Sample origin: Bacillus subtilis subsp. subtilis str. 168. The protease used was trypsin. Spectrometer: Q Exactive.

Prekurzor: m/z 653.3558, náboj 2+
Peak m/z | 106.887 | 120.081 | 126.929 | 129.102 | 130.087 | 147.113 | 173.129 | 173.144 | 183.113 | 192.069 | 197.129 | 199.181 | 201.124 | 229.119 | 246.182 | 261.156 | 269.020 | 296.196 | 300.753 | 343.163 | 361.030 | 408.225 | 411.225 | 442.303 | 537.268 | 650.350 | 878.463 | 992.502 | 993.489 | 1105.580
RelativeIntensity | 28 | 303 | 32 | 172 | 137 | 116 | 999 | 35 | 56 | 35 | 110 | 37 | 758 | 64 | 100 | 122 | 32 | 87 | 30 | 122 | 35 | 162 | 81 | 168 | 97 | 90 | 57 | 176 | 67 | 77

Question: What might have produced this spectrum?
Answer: SLLNDILEFNK (confidence 0.99)

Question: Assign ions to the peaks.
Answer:
F immonium: 120.081
y1-H2O: 129.102
y1-NH3: 130.087
y1: 147.113
a2: 173.129
b2-H2O: 183.113
b2: 201.124
DI internal: 229.119
y2: 261.156
b3-H2O: 296.196
LND internal: 343.163
y3: 408.225
b4-NH3: 411.225
y4: 537.268
y5: 650.350
y7: 878.463
y8: 992.502

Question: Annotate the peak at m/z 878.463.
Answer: m/z 878.463: y7, the last 7 residues (DILEFNK), charge 1+.